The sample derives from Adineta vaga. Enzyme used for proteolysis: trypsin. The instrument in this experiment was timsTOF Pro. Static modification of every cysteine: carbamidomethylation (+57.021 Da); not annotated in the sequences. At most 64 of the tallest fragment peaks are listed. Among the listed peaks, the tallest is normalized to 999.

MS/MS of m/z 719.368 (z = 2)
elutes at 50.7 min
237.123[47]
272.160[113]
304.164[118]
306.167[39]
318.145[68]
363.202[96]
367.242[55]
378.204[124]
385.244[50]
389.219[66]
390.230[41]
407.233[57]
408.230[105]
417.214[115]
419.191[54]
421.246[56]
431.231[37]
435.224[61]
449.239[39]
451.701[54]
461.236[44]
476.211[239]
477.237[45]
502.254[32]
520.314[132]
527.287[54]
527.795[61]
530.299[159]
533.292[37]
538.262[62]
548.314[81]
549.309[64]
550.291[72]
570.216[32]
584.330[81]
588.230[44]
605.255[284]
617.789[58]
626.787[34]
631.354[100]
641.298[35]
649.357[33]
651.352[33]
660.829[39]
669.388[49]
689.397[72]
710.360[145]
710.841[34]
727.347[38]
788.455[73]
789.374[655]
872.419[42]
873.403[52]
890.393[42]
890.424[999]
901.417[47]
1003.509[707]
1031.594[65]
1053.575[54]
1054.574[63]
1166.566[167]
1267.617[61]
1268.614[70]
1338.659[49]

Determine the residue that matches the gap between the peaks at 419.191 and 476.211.
The gap amounts to 57.020; the matching residue is glycine (G) at residue mass 57.021.

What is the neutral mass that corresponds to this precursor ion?
Applying (m/z − 1.00728) × 2 yields 1436.721 Da.

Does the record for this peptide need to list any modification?
No, none.

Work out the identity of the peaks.
y2 +ER = 304.164, y3 +D = 419.191, y4 +G = 476.211, y5 +E = 605.255, y7 +AI = 789.374, y8 +T = 890.424, y9 +L = 1003.509, y9++ = 502.254, y10 +Y = 1166.566, y12 +TA = 1338.659, b3 +VTA = 272.160, b4 +Y = 435.224, b5 +L = 548.314, b6 +T = 649.357, y5-NH3 = 588.230, y8-H2O = 872.419, y8-NH3 = 873.403, y12-H2O++ = 660.829, b4-H2O = 417.214, b5-H2O = 530.299, b6-H2O = 631.354, a4 = 407.233, a5 = 520.314, parent-H2O++ = 710.360, int YLT = 378.204, int TAYL = 449.239

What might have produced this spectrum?
#1 VTAYLTAIEGDER | 0.98

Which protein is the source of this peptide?
Proteasome subunit alpha type (EDS130_LOCUS11780, A0A814VSZ7, Adineta ricciae), residues 229 to 241 (not unique: other genes encoding it, 1).

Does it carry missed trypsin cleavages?
None were missed.

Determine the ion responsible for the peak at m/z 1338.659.
m/z 1338.659 corresponds to y12, i.e. the last 12 residues (TAYLTAIEGDER), charge 1+.

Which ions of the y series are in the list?
y2, y3, y4, y5, y7, y8, y9, y10 and y12.